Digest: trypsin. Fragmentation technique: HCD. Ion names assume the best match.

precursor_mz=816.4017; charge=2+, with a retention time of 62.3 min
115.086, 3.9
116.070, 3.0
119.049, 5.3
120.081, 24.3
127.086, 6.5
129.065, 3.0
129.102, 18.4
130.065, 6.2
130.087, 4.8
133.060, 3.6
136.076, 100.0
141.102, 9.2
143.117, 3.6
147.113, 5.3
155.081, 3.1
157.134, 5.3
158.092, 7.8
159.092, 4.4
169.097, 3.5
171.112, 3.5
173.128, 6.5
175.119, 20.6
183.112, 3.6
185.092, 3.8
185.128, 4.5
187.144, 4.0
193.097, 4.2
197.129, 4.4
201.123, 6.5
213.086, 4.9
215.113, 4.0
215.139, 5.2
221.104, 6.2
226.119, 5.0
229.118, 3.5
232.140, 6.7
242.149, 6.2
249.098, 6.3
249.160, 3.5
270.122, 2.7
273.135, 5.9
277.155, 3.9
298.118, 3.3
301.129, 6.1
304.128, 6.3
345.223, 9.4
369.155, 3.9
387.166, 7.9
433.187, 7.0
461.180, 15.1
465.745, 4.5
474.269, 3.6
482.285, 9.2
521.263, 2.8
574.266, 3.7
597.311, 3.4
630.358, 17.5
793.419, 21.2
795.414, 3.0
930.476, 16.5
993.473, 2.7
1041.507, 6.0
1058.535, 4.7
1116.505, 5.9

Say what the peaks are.
y1 175.12, y2 232.14, y3 345.22, y4 474.27, y6 630.36, y7 793.42, y8 930.48, y8++ 465.75, y9 1058.54, b2 298.12, b3 461.18, b4 574.27, y1-NH3 158.09, y2-NH3 215.11, y9-NH3 1041.51, y9-NH3++ 521.26, a2 270.12, a3 433.19, int IG-CO 143.12, int IG 171.11, int VE-CO 201.12, int VE 229.12, int LQ 242.15, int YL-CO 249.16, int HY-CO 273.14, int YL 277.16, int HY 301.13, immonium Y 136.08, immonium W 159.09

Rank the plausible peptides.
[Gln->pyro-Glu]-QWYLQHYGVEIGR, high, 99%

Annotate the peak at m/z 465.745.
The ion observed at m/z 465.745 is y8++. It represents the last 8 residues (HYGVEIGR), charge 2+.

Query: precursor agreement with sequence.
The theoretical m/z is 816.4019, which gives an error of -0.2 ppm.